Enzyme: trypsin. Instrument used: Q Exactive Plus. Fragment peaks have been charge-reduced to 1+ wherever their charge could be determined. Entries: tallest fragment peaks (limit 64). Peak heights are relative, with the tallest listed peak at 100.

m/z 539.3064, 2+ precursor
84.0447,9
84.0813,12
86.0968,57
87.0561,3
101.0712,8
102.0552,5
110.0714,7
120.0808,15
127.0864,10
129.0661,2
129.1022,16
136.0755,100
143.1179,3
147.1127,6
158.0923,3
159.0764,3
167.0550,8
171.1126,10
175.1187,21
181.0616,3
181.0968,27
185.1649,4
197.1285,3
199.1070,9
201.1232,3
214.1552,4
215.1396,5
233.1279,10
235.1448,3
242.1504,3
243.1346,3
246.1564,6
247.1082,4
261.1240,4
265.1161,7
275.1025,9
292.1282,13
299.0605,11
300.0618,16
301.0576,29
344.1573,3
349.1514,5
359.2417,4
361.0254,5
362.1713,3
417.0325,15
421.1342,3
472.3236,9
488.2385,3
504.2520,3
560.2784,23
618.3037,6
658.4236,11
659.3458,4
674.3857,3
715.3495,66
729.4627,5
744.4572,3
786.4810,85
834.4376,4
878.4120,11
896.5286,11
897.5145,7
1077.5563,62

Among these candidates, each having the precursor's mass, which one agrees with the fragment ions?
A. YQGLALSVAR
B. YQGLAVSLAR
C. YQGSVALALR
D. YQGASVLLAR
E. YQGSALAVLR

The peptide is YQGASVLLAR (D).

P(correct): 99%
Marked peaks: {"y(1)": 175.12, "y(2)": 246.16, "y(3)": 359.24, "y(4)": 472.32, "y(6)": 658.42, "y(7)": 729.46, "y(8)": 786.48, "b(2)": 292.13, "b(3)": 349.15, "y(1)-NH3": 158.09, "y(9)-H2O": 896.53, "y(9)-NH3": 897.51, "b(2)-NH3": 275.10, "internal-GA": 129.07, "internal-AS": 159.08, "internal-QGAS": 344.16, "Imm-Q-NH3": 84.04, "Imm-L/I": 86.10, "Imm-Q": 101.07, "Imm-Y": 136.08}